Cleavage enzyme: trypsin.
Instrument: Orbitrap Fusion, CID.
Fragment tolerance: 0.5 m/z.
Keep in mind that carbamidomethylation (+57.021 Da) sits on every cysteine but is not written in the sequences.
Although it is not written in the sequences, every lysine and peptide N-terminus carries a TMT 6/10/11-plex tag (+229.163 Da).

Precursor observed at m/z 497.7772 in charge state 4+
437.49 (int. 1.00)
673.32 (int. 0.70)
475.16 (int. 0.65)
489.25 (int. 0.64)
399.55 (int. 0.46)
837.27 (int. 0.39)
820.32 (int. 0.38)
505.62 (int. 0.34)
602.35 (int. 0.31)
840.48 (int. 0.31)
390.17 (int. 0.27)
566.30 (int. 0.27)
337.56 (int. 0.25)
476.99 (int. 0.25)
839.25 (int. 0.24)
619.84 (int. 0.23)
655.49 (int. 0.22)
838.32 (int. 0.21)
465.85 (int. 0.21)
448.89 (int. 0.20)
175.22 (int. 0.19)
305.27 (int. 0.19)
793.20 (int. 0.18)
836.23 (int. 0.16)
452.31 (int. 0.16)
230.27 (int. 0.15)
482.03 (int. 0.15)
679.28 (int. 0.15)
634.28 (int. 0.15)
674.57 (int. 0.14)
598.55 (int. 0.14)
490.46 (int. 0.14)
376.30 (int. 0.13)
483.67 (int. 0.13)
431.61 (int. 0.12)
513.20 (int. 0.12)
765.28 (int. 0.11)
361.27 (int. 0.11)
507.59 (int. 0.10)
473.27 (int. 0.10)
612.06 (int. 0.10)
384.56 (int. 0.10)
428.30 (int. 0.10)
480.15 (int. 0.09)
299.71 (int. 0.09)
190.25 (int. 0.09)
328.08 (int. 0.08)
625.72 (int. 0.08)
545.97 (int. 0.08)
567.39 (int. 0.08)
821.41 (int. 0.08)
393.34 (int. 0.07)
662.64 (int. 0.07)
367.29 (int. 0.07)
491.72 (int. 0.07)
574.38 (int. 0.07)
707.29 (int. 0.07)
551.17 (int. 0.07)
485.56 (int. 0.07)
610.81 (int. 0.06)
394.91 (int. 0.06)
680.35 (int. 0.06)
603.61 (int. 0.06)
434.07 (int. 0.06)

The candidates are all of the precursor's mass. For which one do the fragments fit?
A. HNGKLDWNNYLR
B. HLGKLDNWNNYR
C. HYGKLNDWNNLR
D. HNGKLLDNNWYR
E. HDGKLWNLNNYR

E
Series b and y, matched ions: 9 for A, 10 for B, 6 for C, 7 for D and 20 for E.

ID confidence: 99%
Marked peaks:
* 175.22 = y1
* 452.31 = y3
* 566.30 = y4
* 679.28 = y5
* 367.29 = b1
* 448.89 = b4 2+
* 505.62 = b5 2+
* 598.55 = b6 2+
* 399.55 = b6 3+
* 655.49 = b7 2+
* 437.49 = b7 3+
* 475.16 = b8 3+
* 567.39 = y4 iso1
* 680.35 = y5 iso1